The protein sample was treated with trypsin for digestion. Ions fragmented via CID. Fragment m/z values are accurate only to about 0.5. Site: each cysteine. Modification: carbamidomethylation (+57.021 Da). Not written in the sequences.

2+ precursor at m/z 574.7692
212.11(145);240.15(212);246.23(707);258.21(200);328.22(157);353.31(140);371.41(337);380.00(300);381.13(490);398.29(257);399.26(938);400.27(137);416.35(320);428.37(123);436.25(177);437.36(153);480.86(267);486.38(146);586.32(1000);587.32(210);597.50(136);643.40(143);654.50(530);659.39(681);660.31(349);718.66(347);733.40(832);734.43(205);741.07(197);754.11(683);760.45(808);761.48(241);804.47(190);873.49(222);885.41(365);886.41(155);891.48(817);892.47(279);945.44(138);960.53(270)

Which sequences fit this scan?
QESAFNPEAR
Confidence: 99%

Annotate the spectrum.
b(2)-H2O 240.15
y(2) 246.23
b(2) 258.21
b(3)-NH3 328.22
b(4)-H2O 398.29
b(4)-NH3 399.26
b(4)-NH3 iso1 400.27
b(4) 416.35
y(5) 586.32
y(5) iso1 587.32
y(6) 733.40
y(6) iso1 734.43
y(7) 804.47
y(8)-H2O 873.49
b(8)-H2O 885.41
y(8) 891.48
y(8) iso1 892.47

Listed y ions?
y2, y5, y6, y7 and y8.